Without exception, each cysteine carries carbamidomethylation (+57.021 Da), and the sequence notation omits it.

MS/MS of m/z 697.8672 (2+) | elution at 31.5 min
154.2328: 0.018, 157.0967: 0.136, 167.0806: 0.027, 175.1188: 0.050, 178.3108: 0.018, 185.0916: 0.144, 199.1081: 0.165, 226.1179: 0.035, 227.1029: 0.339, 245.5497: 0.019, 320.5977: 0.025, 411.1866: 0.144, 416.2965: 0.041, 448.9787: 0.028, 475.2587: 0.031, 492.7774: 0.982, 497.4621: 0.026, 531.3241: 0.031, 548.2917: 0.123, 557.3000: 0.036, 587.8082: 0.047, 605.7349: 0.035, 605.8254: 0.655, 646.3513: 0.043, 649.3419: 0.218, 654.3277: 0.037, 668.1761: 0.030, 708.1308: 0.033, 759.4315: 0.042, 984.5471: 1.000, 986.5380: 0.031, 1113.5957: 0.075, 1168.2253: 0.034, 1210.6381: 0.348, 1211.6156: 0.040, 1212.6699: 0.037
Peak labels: 157.0967 a2, 167.0806 b2-H2O, 175.1188 y1, 185.0916 b2, 199.1081 internal-PE-CO, 226.1179 internal-PQ, 227.1029 internal-PE, 411.1866 b4, 416.2965 y3, 492.7774 y8++, 531.3241 y4, 548.2917 y9-H2O++, 557.3000 y9++, 605.8254 y10++, 646.3513 y5, 649.3419 y11++, 759.4315 y6, 984.5471 y8, 1113.5957 y9, 1210.6381 y10
Matches:
  PSPEPQLDDIKR (prob. 99%)
PTMs: none | Monoisotopic mass: 1393.7201 Da | Share of listed intensity explained: 90% | Bond coverage: 9 of 11 | Organism: Homo sapiens | Observed mass: 1393.720 Da

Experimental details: The biological source of the sample is Homo sapiens. Peptides were fragmented with HCD.